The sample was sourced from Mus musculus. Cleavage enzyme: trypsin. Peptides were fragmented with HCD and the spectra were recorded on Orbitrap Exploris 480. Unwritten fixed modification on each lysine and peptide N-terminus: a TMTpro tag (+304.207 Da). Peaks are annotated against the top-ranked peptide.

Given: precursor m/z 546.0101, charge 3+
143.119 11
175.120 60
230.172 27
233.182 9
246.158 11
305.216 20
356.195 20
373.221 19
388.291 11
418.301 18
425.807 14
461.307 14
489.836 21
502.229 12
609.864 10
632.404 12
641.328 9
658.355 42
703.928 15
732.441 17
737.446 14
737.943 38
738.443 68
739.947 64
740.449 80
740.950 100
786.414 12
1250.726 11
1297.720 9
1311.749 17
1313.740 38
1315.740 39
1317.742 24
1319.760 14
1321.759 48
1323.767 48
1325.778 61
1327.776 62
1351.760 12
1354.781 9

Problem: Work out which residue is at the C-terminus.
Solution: R, arginine.

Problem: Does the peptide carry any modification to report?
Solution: No, nothing to report.

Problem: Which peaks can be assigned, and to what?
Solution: y1 at 175.120; y3 at 373.221; y6 at 658.355; y7 at 786.414; y8(2+) at 609.864; b1 at 418.301; b2(2+) at 425.807; b3(2+) at 489.836; b6(2+) at 632.404; y3-NH3 at 356.195; y6-NH3 at 641.328; intact tag at 305.216

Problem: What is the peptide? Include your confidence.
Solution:
* LKQPSTPTR [99%]

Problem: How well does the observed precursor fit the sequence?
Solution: Referenced to the computed m/z of 546.0061, the error is +7.3 ppm.

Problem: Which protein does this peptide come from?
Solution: Dual specificity mitogen-activated protein kinase kinase 2 (Map2k2, Q63932), residues 390 to 398.

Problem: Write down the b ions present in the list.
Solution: b1, b2, b3 and b6.